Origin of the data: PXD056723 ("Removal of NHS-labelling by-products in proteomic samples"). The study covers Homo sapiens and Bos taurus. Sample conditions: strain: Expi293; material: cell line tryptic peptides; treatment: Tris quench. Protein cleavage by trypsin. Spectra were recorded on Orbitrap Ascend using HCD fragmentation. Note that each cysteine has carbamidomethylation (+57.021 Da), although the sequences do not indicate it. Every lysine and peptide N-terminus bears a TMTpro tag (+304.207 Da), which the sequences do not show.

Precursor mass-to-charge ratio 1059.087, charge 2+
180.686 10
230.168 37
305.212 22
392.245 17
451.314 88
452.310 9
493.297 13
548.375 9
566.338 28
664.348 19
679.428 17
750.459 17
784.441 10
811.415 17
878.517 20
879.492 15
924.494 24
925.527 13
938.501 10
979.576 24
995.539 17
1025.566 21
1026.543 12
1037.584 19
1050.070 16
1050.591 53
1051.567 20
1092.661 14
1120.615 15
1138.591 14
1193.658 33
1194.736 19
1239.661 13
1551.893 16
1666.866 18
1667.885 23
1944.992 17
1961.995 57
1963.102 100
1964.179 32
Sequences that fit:
1. STGNFLTLTQAIDK 90%
Calculated monoisotopic mass: 2116.2025 Da; Bonds covered: 13 of 13; From protein: Leucine--tRNA ligase, cytoplasmic (LARS1, Q9P2J5); Observed mass: 2116.159 Da; Order not shown by the fragments: none
Peak assignments: 305.212 intact tag; 392.245 b1; 451.314 y1; 493.297 b2; 566.338 y2; 664.348 b4; 679.428 y3; 750.459 y4; 784.441 y11(2+); 811.415 b5; 878.517 y5; 924.494 b6; 979.576 y6; 1025.566 b7; 1050.591 precursor-NH3(2+); 1092.661 y7; 1120.615 b8-H2O; 1239.661 b9; 1551.893 b12; 1666.866 b13